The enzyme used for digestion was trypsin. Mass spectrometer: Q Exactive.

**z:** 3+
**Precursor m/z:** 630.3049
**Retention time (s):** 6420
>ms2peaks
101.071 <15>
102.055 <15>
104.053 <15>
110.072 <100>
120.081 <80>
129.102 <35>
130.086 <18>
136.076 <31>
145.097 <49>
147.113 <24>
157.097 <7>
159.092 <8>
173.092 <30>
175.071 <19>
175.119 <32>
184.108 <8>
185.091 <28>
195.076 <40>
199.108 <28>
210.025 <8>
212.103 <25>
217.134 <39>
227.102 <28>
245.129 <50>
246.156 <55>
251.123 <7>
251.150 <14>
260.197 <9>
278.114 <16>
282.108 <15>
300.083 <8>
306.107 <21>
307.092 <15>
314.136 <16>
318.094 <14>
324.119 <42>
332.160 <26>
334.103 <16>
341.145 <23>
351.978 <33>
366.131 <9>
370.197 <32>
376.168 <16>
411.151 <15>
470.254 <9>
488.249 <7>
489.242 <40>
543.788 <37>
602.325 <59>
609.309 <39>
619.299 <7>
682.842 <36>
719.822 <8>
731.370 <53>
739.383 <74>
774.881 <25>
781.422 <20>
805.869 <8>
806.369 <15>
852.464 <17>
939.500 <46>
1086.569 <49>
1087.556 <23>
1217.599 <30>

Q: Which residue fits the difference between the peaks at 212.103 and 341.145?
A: The difference is 129.042, which corresponds to glutamate (E), residue mass 129.043.

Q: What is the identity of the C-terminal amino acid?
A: Residue: arginine (R).

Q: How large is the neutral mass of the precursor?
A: From (m/z − 1.00728) × 3 we get 1887.893 Da.

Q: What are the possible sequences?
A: NPESPFMFSLHLNEAR, confident, 99%

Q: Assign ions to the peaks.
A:
102.055 immonium E
104.053 immonium M
110.072 immonium H
120.081 immonium F
157.097 int. SP-CO
175.119 y1
184.108 a2
185.091 int. SP
195.076 b2-NH3
199.108 int. PE-CO
212.103 b2
217.134 int. PF-CO
227.102 int. PE
245.129 int. PF
246.156 y2
251.150 int. LH
314.136 int. PES
324.119 b3-NH3
332.160 int. SPF
341.145 b3
370.197 y6^2
376.168 int. PFM
411.151 b4-NH3
470.254 y8^2
489.242 y4
543.788 y9^2
602.325 y5
609.309 y10^2
682.842 y11^2
731.370 y12^2
739.383 y6
774.881 y13^2
852.464 y7
939.500 y8
1086.569 y9
1217.599 y10

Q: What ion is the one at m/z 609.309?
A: The ion y10^2 accounts for m/z 609.309: the last 10 residues (MFSLHLNEAR), charge 2+.

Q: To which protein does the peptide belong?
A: Kinetochore protein Spc25 (SPC25, Q9HBM1), residues 165 to 180.